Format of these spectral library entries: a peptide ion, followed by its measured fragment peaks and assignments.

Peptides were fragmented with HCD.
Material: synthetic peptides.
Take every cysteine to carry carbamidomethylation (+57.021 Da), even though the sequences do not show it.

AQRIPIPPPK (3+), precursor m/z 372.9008
115.087 35
120.081 21
126.055 39
129.102 63 y1-H2O
130.087 26 y1-NH3
131.118 13
143.082 27
147.113 52 y1
167.118 16 internal PP-CO
178.606 13 b3 2+
183.149 85 internal IP-CO
195.113 67 internal PP
199.181 17
211.145 18 internal IP
212.637 16
219.639 243 y4 2+
221.150 150
225.124 14
226.155 31 y2-H2O
227.132 198
235.148 82 b4 2+
242.150 56
244.166 150 y2
269.677 447
275.161 17 b5-NH3 2+
283.674 999 b5 2+
310.176 43
317.705 34
323.208 20 y3-H2O
326.219 470
332.201 16
340.216 53 b6 2+
341.218 444 y3
353.691 15
354.206 20
356.204 72 b3
370.257 17
410.232 45
420.260 15 y4-H2O
438.271 960 y4
441.293 45 a4
452.334 21
453.257 44
458.259 19
459.300 19 y8 2+
465.256 40
465.750 67
469.288 292 b4
474.261 23
486.232 26
495.239 25
518.274 16
523.294 19
530.804 57
537.351 13
566.341 29 b5
598.368 22
602.362 96
605.326 15
648.408 15 y6
651.430 58 a6
679.425 144 b6
706.373 31
819.458 47
Probability: 99%

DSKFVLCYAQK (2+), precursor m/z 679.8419
129.102 873 y1-H2O
130.086 50 y1-NH3
136.076 257 imm. Y
147.113 158 y1
187.071 197
198.122 50 internal SK-H2O
203.066 53 b2
216.133 123 internal SK
234.145 50
235.143 139
240.134 94
257.160 54 y2-H2O
258.143 122 y2-NH3
263.138 71
273.118 69
275.170 153 y2
286.139 152
313.149 151 b3-H2O
331.163 185 b3
339.165 55
346.208 124 y3
357.178 58
375.199 98
403.198 72
408.187 123
421.206 60
426.198 97
431.193 123
438.194 50
444.209 84
449.200 80
460.215 204 b4-H2O
469.357 50
478.230 406 b4
479.226 148
488.285 54
497.236 204
502.262 62
509.273 113 y4
515.246 109
520.276 59
530.259 72
559.288 81 b5-H2O
577.298 235 b5
578.812 442 y9 2+
622.329 536 y10 2+
648.312 225
669.300 402 y5
670.314 87
670.837 231 precursor-H2O 2+
671.329 380 precursor-NH3 2+
671.822 84
690.379 114 b6
782.385 730 y6
804.485 83
811.377 792
881.454 796 y7
910.443 342
1013.467 59 b8
1028.525 999 y8
1073.501 341
1084.518 88 b9
1156.620 71 y9
1212.563 77 b10
Probability: 99%

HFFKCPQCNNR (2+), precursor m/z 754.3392
110.063 17
110.071 377 imm. H
120.081 36 imm. F
129.102 150
131.464 11
138.066 42
175.119 57 y1
200.820 13
212.118 45
257.140 659 a2
267.150 45
271.047 20
276.171 54 internal FK
285.134 999 b2
304.501 11
324.629 17
364.798 19
403.206 24 y3
414.192 412 b3-H2O
423.231 26
432.202 159 b3
436.203 31 internal FKC
480.116 23
508.322 20
538.739 57 y8 2+
560.294 51 b4
563.231 37 y4
583.272 59 internal FFKC
596.239 19
611.308 88
612.282 48
615.448 18
677.293 24 y10-NH3 2+
685.804 158 y10 2+
691.290 32 y5
697.319 27
702.294 30
703.313 24
708.827 20
720.330 35 b5
721.867 21
728.302 20
736.827 34
737.318 27
744.813 25
745.330 134 precursor-H2O 2+
745.825 169 precursor-NH3 2+
757.906 23
771.327 60 y6-NH3
788.346 739 y6
812.006 23
931.351 65 y7-NH3
945.442 22 b7
948.377 586 y7
1059.445 26 y8-NH3
1076.474 431 y8
1149.531 22
1205.835 23
1206.521 66 y9-NH3
1223.542 998 y9
1244.889 19
1281.395 21
1370.608 219 y10
1490.101 21
Probability: 99%